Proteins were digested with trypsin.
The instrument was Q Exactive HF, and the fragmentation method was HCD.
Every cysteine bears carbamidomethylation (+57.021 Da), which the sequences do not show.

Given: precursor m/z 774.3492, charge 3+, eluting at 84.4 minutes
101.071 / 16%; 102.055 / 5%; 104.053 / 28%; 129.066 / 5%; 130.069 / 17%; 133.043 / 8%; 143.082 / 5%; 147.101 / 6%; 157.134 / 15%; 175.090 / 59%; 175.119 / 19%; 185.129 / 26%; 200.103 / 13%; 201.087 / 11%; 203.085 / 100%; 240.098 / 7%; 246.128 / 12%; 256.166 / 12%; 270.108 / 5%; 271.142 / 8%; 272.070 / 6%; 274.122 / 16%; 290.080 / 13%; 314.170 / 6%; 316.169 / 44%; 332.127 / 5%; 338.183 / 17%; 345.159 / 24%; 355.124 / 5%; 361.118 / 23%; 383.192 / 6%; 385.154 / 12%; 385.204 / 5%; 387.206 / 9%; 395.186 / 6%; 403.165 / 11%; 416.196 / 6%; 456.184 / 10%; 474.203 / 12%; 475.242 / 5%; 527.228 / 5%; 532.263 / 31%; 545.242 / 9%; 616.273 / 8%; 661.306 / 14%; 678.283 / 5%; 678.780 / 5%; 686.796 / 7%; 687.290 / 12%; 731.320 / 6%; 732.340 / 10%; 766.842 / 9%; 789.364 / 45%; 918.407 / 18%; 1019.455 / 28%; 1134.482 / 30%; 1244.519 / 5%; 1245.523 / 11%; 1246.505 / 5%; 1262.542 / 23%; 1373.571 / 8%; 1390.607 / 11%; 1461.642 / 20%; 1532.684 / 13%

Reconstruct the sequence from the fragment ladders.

Taking the precursor at m/z 774.3492 with its charge of 3+, we get a neutral mass of 2320.026 Da.

From the C-terminus, the y series, with water plus one proton (19.018) as its origin:
y1 175.119: +156.101 = R
y2 338.183: +163.064 = Y
y3 475.242: +137.059 = H
y4 532.263: +57.021 = G
y5 661.306: +129.043 = E
y6 732.340: +71.034 = A
y 918.407: +186.067 = a gap, perhaps W, or A + D, or E + G
y 1019.455: +101.048 = T
y 1134.482: +115.027 = D
y 1262.542: +128.060 = Q
y 1390.607: +128.065 = Q
y 1461.642: +71.035 = A
Subtracting the last y ion from MH+: 859.39 = a stretch of undetermined residues

b series, reading in from the N-terminus, initial value a proton (1.007):
b2 203.085: +202.078 = a gap, perhaps A + M, or D + S, or T + T
b3 316.169: +113.084 = L/I
b4 387.206: +71.037 = A
b 789.364: +402.158 = a stretch of undetermined residues
b 1532.684: +743.320 = a stretch of undetermined residues

The complement of y 1461.642 lies 71.03 from b 789.364: A
The complement of y 918.407 lies 129.05 from b 1532.684: E
The complement of y 732.340 lies 57.02 from b 1532.684: G

So far the sequence reads <gap 202.078>LA<gap 402.158>AAQQDTEGAEGHYR, with masses in place of the unread parts. I and L are not distinguished.

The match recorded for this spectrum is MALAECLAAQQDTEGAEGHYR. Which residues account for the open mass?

Gap 202.078 -> MA (202.078)
Gap 402.158 -> EC(+57.02)L (402.157)
Calculated mass 2320.021 Da; observed 2320.026 Da.

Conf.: 99%
Ions assigned: Q immonium (101.071), E immonium (102.055), M immonium (104.053), int(GA) (129.066), C(cam) immonium (133.043), int(AA) (143.082), int(AL-CO) (157.134), a2 (175.090), y1 (175.119), int(AL) (185.129), int(AQ) (200.103), int(AE) (201.087), b2 (203.085), int(CL-CO) (246.128), int(ALA) (256.166), int(AAQ) (271.142), int(EC-H2O) (272.070), int(CL) (274.122), int(EC) (290.080), int(LAE) (314.170), b3 (316.169), y2 (338.183), int(CLA) (345.159), int(AEC) (361.118), int(ECL-H2O) (385.154), b4 (387.206), y7++ (395.186), int(ECL) (403.165), int(CLAA) (416.196), int(LAEC) (474.203), y3 (475.242), y4 (532.263), y5 (661.306), y12-H2O++ (686.796), y12-NH3++ (687.290), y13++ (731.320), y6 (732.340), y14++ (766.842), b7 (789.364), y8 (918.407), y9 (1019.455), y10 (1134.482), y11-NH3 (1245.523), y11 (1262.542), y12-NH3 (1373.571), y12 (1390.607), y13 (1461.642), b14 (1532.684)